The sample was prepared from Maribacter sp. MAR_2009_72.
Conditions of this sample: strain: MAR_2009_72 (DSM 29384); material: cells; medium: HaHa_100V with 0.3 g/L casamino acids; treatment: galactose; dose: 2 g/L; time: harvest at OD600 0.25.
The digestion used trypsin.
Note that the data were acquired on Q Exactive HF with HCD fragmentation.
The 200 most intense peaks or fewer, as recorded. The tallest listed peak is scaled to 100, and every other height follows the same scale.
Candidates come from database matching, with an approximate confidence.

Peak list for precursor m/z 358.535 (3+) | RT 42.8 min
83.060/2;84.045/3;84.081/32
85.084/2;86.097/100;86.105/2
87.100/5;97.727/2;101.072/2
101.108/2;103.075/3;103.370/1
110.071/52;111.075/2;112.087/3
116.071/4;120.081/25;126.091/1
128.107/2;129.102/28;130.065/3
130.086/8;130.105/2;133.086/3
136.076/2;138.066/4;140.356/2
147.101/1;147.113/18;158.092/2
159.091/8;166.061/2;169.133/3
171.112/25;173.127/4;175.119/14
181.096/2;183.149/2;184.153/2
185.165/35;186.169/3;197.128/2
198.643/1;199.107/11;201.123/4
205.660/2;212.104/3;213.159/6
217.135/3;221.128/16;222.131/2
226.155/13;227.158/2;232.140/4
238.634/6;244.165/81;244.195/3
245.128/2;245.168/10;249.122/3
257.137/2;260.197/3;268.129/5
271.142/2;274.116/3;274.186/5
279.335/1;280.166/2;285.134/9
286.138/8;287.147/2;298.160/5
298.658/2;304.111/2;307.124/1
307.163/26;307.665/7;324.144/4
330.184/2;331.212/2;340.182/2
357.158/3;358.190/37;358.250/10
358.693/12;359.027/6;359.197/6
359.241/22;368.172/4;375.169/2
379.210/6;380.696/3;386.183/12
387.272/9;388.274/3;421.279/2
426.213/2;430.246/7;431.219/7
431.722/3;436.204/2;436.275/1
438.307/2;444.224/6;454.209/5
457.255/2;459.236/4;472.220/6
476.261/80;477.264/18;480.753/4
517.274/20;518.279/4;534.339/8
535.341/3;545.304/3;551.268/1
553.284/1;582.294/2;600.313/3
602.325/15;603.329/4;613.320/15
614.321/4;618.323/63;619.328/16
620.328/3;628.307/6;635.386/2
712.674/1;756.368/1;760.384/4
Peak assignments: 175.119 is y1 +R | 232.140 is y2 +G | 379.210 is y3 +F | 476.261 is y4 +P | 238.634 is y4^2 | 613.320 is y5 +H | 307.163 is y5^2 | 760.384 is y6 +F | 380.696 is y6^2 | 431.219 is y7^2 +T | 480.753 is y8^2 +V | 213.159 is b2 +LV | 158.092 is y1-NH3 | 459.236 is y4-NH3 | 185.165 is a2 | 173.127 is int(VT-CO) | 201.123 is int(VT) | 217.135 is int(PF-CO) | 221.128 is int(TF-CO) | 245.128 is int(PF) | 249.122 is int(TF) | 257.137 is int(FH-CO) | 285.134 is int(FH) | 368.172 is int(TFH-H2O) | 386.183 is int(TFH) | 86.097 is immonium L/I | 110.071 is immonium H | 112.087 is immonium R-NH3 | 120.081 is immonium F | 87.100 is immonium L/I 13C | 111.075 is immonium H 13C | 186.169 is a2 13C | 222.131 is int(TF-CO) 13C | 307.665 is y5^2 13C | 431.722 is y7^2 13C | 477.264 is y4 13C | 614.321 is y5 13C
Possible identities:
#1 LVTFHPFGR, probability 0.99
Mods: none | Theoretical neutral mass: 1072.5818 Da | Share of listed intensity explained: 44% | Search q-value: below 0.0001 | Observed mass: 1072.583 Da